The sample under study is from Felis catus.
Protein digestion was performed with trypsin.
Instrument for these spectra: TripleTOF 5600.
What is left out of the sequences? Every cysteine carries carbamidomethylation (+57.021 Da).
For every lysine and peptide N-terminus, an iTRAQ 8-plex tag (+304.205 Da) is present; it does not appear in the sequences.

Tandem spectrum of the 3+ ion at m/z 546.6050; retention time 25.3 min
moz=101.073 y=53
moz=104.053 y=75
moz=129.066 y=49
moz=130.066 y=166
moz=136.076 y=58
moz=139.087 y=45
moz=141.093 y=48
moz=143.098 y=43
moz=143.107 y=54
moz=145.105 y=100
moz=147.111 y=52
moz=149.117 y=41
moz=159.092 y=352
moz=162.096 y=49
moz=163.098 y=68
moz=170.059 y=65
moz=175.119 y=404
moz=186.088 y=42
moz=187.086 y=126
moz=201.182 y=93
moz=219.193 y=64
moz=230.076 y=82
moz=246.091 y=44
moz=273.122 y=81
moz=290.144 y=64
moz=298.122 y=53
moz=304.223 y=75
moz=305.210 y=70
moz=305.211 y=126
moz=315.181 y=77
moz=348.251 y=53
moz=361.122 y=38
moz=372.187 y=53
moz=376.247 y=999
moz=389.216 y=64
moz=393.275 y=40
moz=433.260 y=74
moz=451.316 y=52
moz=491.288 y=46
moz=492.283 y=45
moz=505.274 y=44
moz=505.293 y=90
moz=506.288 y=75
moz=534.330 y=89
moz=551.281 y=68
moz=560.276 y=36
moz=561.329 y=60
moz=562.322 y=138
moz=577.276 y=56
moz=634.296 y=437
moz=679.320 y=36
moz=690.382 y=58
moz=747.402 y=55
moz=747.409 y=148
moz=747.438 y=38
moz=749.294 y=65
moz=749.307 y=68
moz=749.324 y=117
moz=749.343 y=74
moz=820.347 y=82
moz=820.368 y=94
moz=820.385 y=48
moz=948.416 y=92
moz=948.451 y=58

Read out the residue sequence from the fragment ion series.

Precursor m/z 546.6050 at 3+ works out to 1636.793 Da neutral mass.

The y-ion series, read from the C-terminus, with a start of 19.018 (water plus a proton):
y1 175.119: +156.101 = R
y2 290.144: +115.025 = D
y3 389.216: +99.072 = V
y5 577.276: +188.060 = a gap (could be G + M, or S + T, in either order)
y6 634.296: +57.020 = G
y7 749.324: +115.028 = D
y8 820.368: +71.044 = A
y(n) 948.416: +128.048 = a gap (could be Q, or A + G, in either order)
From the last y ion to the intact peptide (MH+): 689.38 = a stretch of undetermined residues

Starting from a proton (1.007), the b series reads from the N-terminus:
b1 376.247: +375.240 = A with the terminal +304.21
b2 562.322: +186.075 = W
b3 690.382: +128.060 = Q
b4 747.409: +57.027 = G

Given the precursor mass, the b ion at 747.409 and the y ion at 820.368 break bonds that are 71.03 apart: A

Combined: AWQGAADG[gap 188.060]VDR. These steps give only the mass of each gap.

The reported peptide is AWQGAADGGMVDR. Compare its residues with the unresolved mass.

188.060: GM, 188.062 by calculation
Total: 1636.793 Da calculated, 1636.793 Da from the precursor.

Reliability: firm
Labelled peaks: 104.053 [Imm-M]; 129.066 [internal-GA]; 159.092 [Imm-W]; 175.119 [y1]; 186.088 [internal-QG]; 230.076 [internal-DGG]; 246.091 [internal-GGM]; 273.122 [y2-NH3]; 290.144 [y2]; 305.211 [tag ion]; 348.251 [a1]; 372.187 [y3-NH3]; 376.247 [b1]; 389.216 [y3]; 534.330 [a2]; 562.322 [b2]; 577.276 [y5]; 634.296 [y6]; 690.382 [b3]; 747.409 [b4]; 749.324 [y7]; 820.368 [y8]; 948.416 [y10]